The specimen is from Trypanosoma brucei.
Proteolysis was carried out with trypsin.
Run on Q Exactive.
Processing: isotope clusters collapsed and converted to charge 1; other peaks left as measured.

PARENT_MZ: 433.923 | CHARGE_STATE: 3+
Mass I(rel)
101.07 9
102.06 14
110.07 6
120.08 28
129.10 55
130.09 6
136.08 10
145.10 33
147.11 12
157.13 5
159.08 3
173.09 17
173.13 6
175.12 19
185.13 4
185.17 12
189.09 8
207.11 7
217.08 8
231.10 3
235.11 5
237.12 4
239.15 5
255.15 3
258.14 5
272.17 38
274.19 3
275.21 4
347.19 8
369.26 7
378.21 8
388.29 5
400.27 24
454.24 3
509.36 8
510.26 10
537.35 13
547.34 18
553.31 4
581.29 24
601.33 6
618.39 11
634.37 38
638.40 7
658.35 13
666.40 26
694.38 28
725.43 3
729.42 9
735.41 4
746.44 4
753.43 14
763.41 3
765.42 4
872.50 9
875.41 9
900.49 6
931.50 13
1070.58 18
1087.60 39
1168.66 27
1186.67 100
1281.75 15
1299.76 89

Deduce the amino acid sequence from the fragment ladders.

The neutral mass is 1298.747 Da for the 3+ precursor at m/z 433.923.

Reading from the C-terminal end, the y series starts at water plus a proton (19.018):
y1 175.12: +156.10 = R
y2 272.17: +97.05 = P
y3 400.27: +128.10 = K
y4 547.34: +147.07 = F
y5 634.37: +87.03 = S
y6 763.41: +129.04 = E
y8 931.50: +168.09 = a gap (could be A + P, in either order)
y9 1087.60: +156.10 = R
y10 1186.67: +99.07 = V
Remainder from the last y ion to MH+: 113.08 = L/I

Take a proton (1.007) as the start and read the b series from the N-terminus:
b ion 369.26: +368.25 = an open gap
b ion 537.35: +168.09 = a gap (could be A + P, in either order)
b ion 666.40: +129.05 = E
b ion 753.43: +87.03 = S
b ion 900.49: +147.06 = F
Whole peptide (MH+, less water) minus the last b ion: 381.25 = an open gap

Partial sequence: LVR<168.09>ESFKPR. Mass does not tell L from I, so L stands for either.

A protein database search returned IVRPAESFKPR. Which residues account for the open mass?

The gap of 168.09 is PA, calculated 168.090.
The peptide's calculated mass is 1298.746 Da.

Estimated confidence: secure
What each peak is:
y10: 1186.67
precursor: 1299.76
y9: 1087.60
y5: 634.37
y2: 272.17
immonium F: 120.08
y10-H2O: 1168.66
b6: 666.40
y3: 400.27
y1: 175.12
y9-NH3: 1070.58
y4: 547.34
b7: 753.43
immonium E: 102.06
y8: 931.50
b5: 537.35
a2: 185.17
a8: 872.50
a5: 509.36
int(ES): 217.08
int(ES-CO): 189.09
b3: 369.26
int(SF-CO): 207.11
a6: 638.40
b8: 900.49
int(SF): 235.11
b7-H2O: 735.41
a7: 725.43
y6: 763.41
y2-NH3: 255.15
int(RPAE): 454.24